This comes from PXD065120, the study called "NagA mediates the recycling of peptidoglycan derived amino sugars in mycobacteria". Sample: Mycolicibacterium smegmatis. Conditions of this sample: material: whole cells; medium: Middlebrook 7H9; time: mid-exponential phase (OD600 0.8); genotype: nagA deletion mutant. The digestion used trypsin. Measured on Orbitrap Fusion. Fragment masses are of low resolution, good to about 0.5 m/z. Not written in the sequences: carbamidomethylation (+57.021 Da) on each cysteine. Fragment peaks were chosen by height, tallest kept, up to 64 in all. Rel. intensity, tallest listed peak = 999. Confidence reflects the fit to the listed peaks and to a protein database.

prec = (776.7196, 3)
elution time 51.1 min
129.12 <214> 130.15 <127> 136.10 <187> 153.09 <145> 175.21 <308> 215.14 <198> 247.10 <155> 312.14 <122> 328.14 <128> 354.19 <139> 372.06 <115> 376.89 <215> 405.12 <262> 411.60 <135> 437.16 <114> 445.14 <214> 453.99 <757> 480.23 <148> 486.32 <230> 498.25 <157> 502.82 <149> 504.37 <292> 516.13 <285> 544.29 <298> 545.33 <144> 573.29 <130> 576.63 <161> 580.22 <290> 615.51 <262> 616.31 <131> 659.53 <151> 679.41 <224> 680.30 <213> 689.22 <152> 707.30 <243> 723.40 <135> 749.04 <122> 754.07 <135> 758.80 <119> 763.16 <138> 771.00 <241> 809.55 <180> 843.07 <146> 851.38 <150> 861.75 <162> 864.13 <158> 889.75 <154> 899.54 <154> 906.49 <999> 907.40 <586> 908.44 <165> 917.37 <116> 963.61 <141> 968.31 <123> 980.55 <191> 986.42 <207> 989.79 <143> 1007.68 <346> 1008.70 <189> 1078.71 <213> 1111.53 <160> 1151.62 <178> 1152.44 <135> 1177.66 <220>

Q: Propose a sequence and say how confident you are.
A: EYNHYPLSM[+15.9949]VATPGHEVVLR
Probability: 0.99
Close rivals: none found

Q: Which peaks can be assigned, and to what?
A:
y8	906.49
y8++	453.99
y8 13C	907.40
y9	1007.68
y1	175.21
b4	544.29
y9++	504.37
y5	615.51
b5	707.30
precursor-H2O+++	771.00
y4	486.32
y11	1177.66
y6++	376.89
y10	1078.71
y9 13C	1008.70
imm. Y	136.10
y7	809.55
b9	1151.62
b8++	502.82
b4 13C	545.33
b5++	354.19
y14++	763.16
b9 13C	1152.44
y5 13C	616.31

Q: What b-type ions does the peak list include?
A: b4, b5, b8 and b9.